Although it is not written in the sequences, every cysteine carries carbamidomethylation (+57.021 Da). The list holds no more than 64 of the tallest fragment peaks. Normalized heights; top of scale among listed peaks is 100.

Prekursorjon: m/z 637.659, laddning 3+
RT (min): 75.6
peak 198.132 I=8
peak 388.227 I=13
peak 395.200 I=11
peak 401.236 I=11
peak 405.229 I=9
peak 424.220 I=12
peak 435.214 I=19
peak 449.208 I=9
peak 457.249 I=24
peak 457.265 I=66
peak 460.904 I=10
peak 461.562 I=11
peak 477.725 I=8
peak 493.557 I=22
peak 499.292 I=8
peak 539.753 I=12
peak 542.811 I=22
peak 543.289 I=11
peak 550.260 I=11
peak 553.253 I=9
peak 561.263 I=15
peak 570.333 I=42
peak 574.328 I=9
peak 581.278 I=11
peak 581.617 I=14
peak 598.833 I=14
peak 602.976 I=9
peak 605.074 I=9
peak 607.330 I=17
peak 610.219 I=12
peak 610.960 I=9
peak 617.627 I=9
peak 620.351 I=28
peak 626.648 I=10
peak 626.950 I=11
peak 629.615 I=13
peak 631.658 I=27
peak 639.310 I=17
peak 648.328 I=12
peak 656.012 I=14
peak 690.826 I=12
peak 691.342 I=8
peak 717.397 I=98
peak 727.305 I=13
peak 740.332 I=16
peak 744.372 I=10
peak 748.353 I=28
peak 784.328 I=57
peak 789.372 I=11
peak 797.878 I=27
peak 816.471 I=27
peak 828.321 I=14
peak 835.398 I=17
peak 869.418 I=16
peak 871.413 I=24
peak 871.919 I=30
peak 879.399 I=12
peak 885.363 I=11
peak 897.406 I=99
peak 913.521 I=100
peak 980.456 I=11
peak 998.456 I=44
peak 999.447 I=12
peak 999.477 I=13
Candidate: YYREDGLTPVFIYFK, 0.99
Elemental formula: C94H131N19O24
Matched intensity: 50%
Bonds covered: 8 of 14
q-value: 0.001
Protein match: Translationally-controlled tumor protein homolog (EDS130_LOCUS19169, A0A813Q7N0)
Position in protein: 152-166
Specificity: one end was not made by the enzyme
Assignments:
* 913.52 = y7
* 897.41 = b7
* 717.40 = y5
* 457.27 = y7++
* 784.33 = b6
* 998.46 = b8
* 570.33 = y4
* 631.66 = p-H2O+++
* 816.47 = y6
* 457.25 = y3
* 869.42 = a7
* 727.31 = b5
* 539.75 = b9-NH3++
* 879.40 = b7-H2O
* 980.46 = b8-H2O
* 449.21 = b7++

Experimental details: The biological material was derived from Adineta vaga. Sample details: material: whole animal soluble protein extract. Proteins were subjected to digestion with trypsin. Measurements were performed with timsTOF Pro as the instrument.